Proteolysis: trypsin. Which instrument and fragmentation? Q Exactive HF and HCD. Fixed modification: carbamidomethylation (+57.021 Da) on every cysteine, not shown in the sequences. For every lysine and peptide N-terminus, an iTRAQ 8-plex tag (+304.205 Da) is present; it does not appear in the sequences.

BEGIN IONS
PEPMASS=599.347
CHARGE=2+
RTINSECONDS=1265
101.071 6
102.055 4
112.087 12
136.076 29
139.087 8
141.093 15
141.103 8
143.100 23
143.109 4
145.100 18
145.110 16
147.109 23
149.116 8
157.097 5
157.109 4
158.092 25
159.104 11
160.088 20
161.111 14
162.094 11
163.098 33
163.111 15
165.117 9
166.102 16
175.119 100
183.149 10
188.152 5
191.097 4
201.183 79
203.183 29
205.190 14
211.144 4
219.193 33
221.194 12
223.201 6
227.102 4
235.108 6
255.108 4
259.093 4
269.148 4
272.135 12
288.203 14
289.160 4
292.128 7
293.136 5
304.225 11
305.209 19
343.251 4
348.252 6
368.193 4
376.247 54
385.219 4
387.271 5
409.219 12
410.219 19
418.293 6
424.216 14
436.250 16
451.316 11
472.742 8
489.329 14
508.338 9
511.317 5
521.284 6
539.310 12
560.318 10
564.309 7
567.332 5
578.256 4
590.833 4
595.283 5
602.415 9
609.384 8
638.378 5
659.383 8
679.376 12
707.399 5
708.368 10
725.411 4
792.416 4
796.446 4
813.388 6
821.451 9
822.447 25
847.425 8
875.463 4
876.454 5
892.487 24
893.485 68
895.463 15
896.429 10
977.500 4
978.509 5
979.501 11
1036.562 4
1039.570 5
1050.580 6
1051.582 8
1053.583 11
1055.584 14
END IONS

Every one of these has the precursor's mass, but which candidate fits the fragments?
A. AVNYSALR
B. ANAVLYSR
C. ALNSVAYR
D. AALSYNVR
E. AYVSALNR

Option E.

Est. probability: 0.99
Matched peaks: immonium R-NH3 = 112.087, immonium Y = 136.076, y1-H2O = 157.109, y1-NH3 = 158.092, y1 = 175.119, y2-NH3 = 272.135, y2 = 289.160, cleaved tag = 305.209, a1 = 348.252, b1 = 376.247, y3-NH3 = 385.219, a2 = 511.317, b2 = 539.310, y5 = 560.318, precursor-NH3++ = 590.833, b3 = 638.378, y6 = 659.383, b4-H2O = 707.399, b4 = 725.411, b5 = 796.446, y7 = 822.447